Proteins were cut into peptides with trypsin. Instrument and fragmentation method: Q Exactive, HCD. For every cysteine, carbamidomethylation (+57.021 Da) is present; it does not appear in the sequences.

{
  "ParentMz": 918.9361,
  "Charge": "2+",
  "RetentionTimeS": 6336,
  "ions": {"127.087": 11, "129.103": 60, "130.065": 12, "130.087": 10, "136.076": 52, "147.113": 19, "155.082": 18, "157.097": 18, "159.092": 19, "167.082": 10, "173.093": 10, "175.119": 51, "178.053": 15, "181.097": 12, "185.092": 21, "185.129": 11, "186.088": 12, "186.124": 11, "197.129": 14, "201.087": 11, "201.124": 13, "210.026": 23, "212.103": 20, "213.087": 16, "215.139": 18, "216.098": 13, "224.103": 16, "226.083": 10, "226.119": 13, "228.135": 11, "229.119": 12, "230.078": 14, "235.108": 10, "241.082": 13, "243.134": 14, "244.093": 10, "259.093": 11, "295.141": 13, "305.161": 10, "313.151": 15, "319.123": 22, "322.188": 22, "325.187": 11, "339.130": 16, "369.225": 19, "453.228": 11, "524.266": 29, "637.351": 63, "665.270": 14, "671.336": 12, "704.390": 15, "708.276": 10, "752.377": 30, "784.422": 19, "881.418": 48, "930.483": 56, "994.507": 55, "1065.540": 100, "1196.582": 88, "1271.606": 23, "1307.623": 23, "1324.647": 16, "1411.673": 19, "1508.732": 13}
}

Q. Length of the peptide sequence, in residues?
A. A total of 17 residues.

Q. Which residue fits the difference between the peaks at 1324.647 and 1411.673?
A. Spacing 87.026 -> serine (S), residue mass 87.032.

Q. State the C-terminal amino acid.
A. The residue is arginine (R).

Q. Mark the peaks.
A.
  175.119 y1
  322.188 y2
  453.228 y3
  524.266 y4
  637.351 y5
  752.377 y6
  881.418 y7
  994.507 y8
  1065.540 y9
  1196.582 y10
  1324.647 y11
  1411.673 y12
  1508.732 y13
  157.097 b2
  305.161 y2-NH3
  1307.623 y11-NH3
  129.103 a2
  127.087 int. GP-CO
  155.082 int. GP
  167.082 int. PS-H2O
  185.092 int. PS
  185.129 int. AL
  201.124 int. DI-CO
  215.139 int. LE-CO
  216.098 int. SQ
  229.119 int. DI
  243.134 int. LE
  295.141 int. PSQ-H2O
  313.151 int. PSQ

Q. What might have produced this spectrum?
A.
* GVDGPSQMALEDIAMFR [99%]

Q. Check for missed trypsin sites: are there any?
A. Missed cleavages: none.

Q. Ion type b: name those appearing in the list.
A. b2.

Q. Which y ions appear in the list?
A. y1, y2, y3, y4, y5, y6, y7, y8, y9, y10, y11, y12 and y13.